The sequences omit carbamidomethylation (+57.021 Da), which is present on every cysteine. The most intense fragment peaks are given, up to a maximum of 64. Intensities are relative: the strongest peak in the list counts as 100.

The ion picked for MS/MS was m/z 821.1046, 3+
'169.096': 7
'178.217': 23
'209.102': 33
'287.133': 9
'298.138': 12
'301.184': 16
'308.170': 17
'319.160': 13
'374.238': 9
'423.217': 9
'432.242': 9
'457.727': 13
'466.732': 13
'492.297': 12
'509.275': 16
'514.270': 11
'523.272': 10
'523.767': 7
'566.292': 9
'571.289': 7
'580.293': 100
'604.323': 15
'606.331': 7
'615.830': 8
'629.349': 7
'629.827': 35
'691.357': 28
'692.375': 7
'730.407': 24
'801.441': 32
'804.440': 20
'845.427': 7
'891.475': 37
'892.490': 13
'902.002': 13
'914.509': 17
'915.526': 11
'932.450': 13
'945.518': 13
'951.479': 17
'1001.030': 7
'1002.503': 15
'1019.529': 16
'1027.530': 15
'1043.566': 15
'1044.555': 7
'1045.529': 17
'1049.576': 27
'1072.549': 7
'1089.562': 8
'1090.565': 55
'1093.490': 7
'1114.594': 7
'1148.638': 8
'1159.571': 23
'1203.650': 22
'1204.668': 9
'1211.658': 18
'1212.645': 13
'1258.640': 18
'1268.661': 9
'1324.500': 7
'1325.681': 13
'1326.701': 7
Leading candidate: AHVLAHSESINVIAQSLSTENIK, almost certain, 99%
Theoretical neutral mass: 2460.2973 Da
Precursor error: -2.1 ppm
Matched intensity: 58%
Bonds covered: 16 of 22
Taxon: Homo sapiens
Peak labels: b11 2+ (580.29) | y10 (1090.57) | y8 (891.48) | b12 2+ (629.83) | b2 (209.10) | y6 (691.36) | b11 (1159.57) | y11 (1203.65) | y7 (804.44) | b12 (1258.64) | b3 (308.17) | b10 (1045.53) | y9 (1019.53) | y9-NH3 (1002.50) | b10-H2O (1027.53) | y5 (604.32) | b9 2+ (466.73) | b9-H2O 2+ (457.73) | b9 (932.45) | b5 (492.30) | b10-H2O 2+ (514.27) | b10 2+ (523.27) | y3 (374.24) | internal AQS (287.13) | b8 2+ (423.22) | b11-H2O 2+ (571.29) | y10-H2O (1072.55) | b6 (629.35) | b8 (845.43)

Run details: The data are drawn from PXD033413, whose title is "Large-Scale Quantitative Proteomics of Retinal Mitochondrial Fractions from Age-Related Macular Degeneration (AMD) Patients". Source organism: Homo sapiens. Recorded for this sample: material: retinal pigment epithelium, organelle-enriched fraction; clinical group: no AMD (Minnesota Grading System stage 1). The peptides result from digestion with trypsin. Run on Orbitrap Fusion Lumos.